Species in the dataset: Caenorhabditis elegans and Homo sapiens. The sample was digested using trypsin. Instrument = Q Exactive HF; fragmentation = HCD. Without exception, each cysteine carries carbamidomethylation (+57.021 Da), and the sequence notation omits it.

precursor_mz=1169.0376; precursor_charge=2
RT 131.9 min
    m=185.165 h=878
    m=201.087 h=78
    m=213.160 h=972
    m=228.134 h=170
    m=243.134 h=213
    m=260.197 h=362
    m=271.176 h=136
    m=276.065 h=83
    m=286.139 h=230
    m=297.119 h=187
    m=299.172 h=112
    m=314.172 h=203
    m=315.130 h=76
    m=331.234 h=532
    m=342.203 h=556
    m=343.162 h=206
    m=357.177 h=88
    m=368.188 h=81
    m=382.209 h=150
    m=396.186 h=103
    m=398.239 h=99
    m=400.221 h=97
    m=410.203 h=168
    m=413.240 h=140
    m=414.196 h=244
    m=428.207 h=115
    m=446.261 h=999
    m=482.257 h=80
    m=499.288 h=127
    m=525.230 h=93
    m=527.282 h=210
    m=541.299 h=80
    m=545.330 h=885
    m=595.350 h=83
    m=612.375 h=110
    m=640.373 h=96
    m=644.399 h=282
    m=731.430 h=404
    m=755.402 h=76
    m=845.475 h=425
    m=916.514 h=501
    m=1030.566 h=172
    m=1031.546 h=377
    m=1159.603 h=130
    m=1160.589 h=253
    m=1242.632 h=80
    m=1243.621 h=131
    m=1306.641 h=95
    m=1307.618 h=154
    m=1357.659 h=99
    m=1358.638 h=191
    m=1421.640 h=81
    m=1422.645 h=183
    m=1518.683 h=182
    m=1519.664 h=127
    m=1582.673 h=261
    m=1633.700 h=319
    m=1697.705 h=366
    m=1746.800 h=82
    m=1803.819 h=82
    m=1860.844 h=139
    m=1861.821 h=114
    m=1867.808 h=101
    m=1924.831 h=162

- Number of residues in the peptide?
  It contains 22 residues.

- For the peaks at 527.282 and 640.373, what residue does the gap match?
  The gap equals 113.091 and corresponds to leucine or isoleucine (L/I), which has a residue mass of 113.084.

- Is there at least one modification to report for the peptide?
  Yes, the peptide bears oxidation on M11 and deamidation on N13.

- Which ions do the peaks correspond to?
  - 260.197: y2
- 331.234: y3
- 446.261: y4
- 545.330: y5
- 644.399: y6
- 731.430: y7
- 845.475: y8
- 916.514: y9
- 1031.546: y10
- 1160.589: y11
- 1307.618: y12
- 1422.645: y13
- 1582.673: y14
- 1697.705: y15
- 1867.808: y17
- 1924.831: y18
- 213.160: b2
- 342.203: b3
- 413.240: b4
- 527.282: b6
- 640.373: b7
- 755.402: b8
- 1243.621: y12-CH4SO
- 1358.638: y13-CH4SO
- 1518.683: y14-CH4SO
- 1633.700: y15-CH4SO
- 1803.819: y17-CH4SO
- 185.165: a2
- 499.288: a6
- 612.375: a7
- 201.087: internal-EA
- 228.134: internal-GGL
- 243.134: internal-LE
- 276.065: internal-DC
- 286.139: internal-GLD
- 299.172: internal-AGGL
- 314.172: internal-LEA
- 315.130: internal-EAGG
- 343.162: internal-GGLD
- 400.221: internal-NSVV

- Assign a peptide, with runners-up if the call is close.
  1. VLEAGGLDCDM(ox)EN(deam)ANSVVDALK (very high)

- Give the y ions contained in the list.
  y2, y3, y4, y5, y6, y7, y8, y9, y10, y11, y12, y13, y14, y15, y17 and y18.

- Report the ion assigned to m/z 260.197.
  The m/z 260.197 peak is y2, meaning the last 2 residues (LK), charge 1+.